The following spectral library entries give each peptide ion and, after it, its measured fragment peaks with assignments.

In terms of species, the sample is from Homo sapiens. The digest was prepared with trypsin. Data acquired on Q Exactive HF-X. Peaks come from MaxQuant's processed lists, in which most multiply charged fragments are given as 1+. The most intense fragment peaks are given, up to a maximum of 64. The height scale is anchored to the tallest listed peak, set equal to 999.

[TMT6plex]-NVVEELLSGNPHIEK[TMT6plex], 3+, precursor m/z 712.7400
[
	(102.055 94) = imm E
	(110.071 387) = imm H
	(120.081 110)
	(133.043 46)
	(136.076 81)
	(166.061 132)
	(175.119 99)
	(175.156 37)
	(201.123 36) = internal LS
	(207.124 197) = internal PH-CO
	(223.155 71) = internal HI-CO
	(230.170 625) = tag ion
	(235.119 404) = internal PH
	(248.181 90)
	(251.150 69) = internal HI
	(259.093 65) = internal EE
	(313.243 34)
	(315.109 56)
	(344.213 199) = b1
	(348.203 52) = internal PHI
	(376.276 448) = y1
	(415.286 101) = a2
	(443.281 254) = b2
	(487.307 71) = y2-H2O
	(505.318 758) = y2
	(514.304 44)
	(524.274 70)
	(542.350 284) = b3
	(618.402 999) = y3
	(631.352 32)
	(643.405 33)
	(671.392 348) = b4
	(755.461 634) = y4
	(765.446 53)
	(772.440 83) = a5
	(784.478 48)
	(800.435 954) = b5
	(852.514 696) = y5
	(885.525 58) = a6
	(913.519 709) = b6
	(975.571 43)
	(1023.579 54) = y7
	(1026.603 217) = b7
	(1072.713 103)
	(1095.625 42) = b8-H2O
	(1110.611 118) = y8
	(1113.637 71) = b8
	(1152.647 39) = b9-H2O
	(1170.655 34) = b9
	(1233.655 38)
	(1269.821 71)
	(1284.698 207) = b10
	(1391.721 107)
	(1473.791 66)
	(1501.786 197) = b12-NH3
	(1504.812 69)
	(1518.815 58) = b12
	(1573.830 72)
	(1636.846 50)
	(1664.839 79)
	(1981.087 65)
	(2038.123 60)
	(2119.184 167)
	(2137.207 187)
]
Probability correct: 99%